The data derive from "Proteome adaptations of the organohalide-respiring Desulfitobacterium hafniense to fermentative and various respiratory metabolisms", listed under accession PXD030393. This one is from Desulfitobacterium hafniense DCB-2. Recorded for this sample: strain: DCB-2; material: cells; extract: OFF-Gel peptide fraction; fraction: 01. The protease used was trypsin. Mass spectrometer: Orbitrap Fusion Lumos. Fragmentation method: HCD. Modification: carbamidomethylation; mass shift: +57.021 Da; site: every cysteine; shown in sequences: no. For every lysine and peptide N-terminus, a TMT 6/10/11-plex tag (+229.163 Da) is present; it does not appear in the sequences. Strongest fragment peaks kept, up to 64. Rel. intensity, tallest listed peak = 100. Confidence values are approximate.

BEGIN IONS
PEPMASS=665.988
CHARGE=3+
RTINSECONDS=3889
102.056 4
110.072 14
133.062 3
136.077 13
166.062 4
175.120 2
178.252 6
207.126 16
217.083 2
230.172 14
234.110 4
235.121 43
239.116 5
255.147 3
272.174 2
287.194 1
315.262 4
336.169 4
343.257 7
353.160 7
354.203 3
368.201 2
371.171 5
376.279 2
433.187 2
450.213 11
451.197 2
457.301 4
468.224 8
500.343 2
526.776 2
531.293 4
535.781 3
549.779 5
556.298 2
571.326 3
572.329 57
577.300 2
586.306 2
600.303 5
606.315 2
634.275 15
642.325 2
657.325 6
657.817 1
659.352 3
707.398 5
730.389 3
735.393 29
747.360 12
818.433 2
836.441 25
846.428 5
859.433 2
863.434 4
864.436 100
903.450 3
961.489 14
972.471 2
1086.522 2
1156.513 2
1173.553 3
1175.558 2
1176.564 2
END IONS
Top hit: CEDLVGSM(+15.99)EAQGTTPR
Assignment confidence: 90%
Modifications: oxidation on M8; Theoretical neutral mass: 1994.9240 Da; Explained intensity: 15%; Cleavages seen: 10 of 15; Source protein: Coenzyme F420:L-glutamate ligase-like domain-containing protein (Dhaf_4913, B8G0H1); Position in protein: 346-361; Order taken from the database: C1-D3, S7-M8, G12-T14
Fragment annotation:
102.056 E immonium
175.120 y1
230.172 intact tag
255.147 y2-NH3
272.174 y2
531.293 y5
634.275 b3
642.325 y6-NH3
659.352 y6
730.389 y7
747.360 b4
818.433 a5
846.428 b5
859.433 y8
903.450 b6
972.471 b7-H2O
1086.522 y11-CH4SO